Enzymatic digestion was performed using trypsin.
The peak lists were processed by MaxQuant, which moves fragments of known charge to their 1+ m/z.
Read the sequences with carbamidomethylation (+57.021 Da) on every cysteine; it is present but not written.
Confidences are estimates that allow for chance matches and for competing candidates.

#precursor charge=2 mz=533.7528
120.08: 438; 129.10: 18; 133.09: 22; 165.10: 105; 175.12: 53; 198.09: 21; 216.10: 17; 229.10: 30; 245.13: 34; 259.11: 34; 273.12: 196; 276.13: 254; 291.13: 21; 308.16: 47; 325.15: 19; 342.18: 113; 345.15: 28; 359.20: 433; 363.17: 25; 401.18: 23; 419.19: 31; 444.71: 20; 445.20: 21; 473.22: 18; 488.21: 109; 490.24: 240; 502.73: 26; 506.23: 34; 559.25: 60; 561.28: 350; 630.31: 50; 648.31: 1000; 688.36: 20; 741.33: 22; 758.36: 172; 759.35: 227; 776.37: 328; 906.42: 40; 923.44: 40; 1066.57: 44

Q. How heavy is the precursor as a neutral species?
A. 1065.491 Da. Working: subtract the proton mass 1.00728 from the m/z, then multiply by 2.

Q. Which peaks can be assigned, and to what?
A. 175.12 y1 +R, 359.20 y3 +PS, 490.24 y4 +M, 561.28 y5 +A, 648.31 y6 +S, 776.37 y7 +Q, 923.44 y8 +F, 291.13 b2 +[+42.0106]-TF, 419.19 b3 +Q, 506.23 b4 +S, 245.13 y2-NH3, 342.18 y3-NH3, 473.22 y4-NH3, 630.31 y6-H2O, 758.36 y7-H2O, 759.35 y7-NH3, 906.42 y8-NH3, 273.12 b2-H2O, 401.18 b3-H2O, 488.21 b4-H2O, 559.25 b5-H2O, 198.09 QS-H2O internal, 216.10 QS internal, 276.13 FQ internal, 345.15 FQS-H2O internal, 363.17 FQS internal, 120.08 immonium F

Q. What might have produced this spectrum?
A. [+42.0106]-TFQSAMPSR
Conf.: almost certain

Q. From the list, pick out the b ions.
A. b2, b3 and b4.